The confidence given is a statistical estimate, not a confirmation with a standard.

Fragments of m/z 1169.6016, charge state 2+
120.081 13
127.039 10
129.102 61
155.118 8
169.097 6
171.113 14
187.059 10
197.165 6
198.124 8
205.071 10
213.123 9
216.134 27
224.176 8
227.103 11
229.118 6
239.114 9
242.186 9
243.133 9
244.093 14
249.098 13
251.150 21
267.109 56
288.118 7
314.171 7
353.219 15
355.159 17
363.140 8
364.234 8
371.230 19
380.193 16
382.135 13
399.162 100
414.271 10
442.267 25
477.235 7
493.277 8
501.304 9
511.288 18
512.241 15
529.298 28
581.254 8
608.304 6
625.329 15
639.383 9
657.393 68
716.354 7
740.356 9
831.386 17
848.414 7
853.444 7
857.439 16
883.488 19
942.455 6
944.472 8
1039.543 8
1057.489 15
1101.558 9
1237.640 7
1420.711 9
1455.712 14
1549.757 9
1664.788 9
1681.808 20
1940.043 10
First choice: KLEASKPEPAADTFLDLLHEN (prob. 99%)
Mass error: +1.5 ppm
Bonds covered: 12 of 20
Measured neutral mass: 2337.189 Da
Interpreted peaks: 399.162: y3 | 657.393: b6 | 267.109: internal-HE | 529.298: b5 | 216.134: internal-SK | 442.267: b4 | 251.150: internal-LH | 1681.808: y15 | 883.488: b8 | 371.230: b3 | 511.288: b5-H2O | 355.159: internal-PAAD | 857.439: b16^2+ | 380.193: internal-LHE | 512.241: y4 | 625.329: y5 | 353.219: b3-H2O | 244.093: y2-H2O | 1455.712: y13 | 382.135: y3-NH3 | 120.081: imm. F | 249.098: internal-HE-H2O | 227.103: internal-PE | 1940.043: b18 | 414.271: a4 | 501.304: a5 | 243.133: internal-LE | 239.114: internal-HE-CO | 740.356: y6 | 1664.788: y15-NH3 | 639.383: b6-H2O | 242.186: b2 | 1101.558: y9 | 364.234: internal-LLH | 493.277: internal-LLHE | 581.254: internal-PEPAAD | 224.176: b2-H2O | 198.124: internal-SK-H2O | 1237.640: b12 | 288.118: internal-EAS | 477.235: internal-DTFL | 314.171: internal-LEA | 853.444: y7 | 608.304: y5-NH3 | 169.097: internal-PA | 229.118: internal-LD

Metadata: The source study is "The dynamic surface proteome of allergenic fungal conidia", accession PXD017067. Sample conditions: organism: Alternaria alternata; material: resting conidia. The protease used was trypsin. Source instrument: Q Exactive.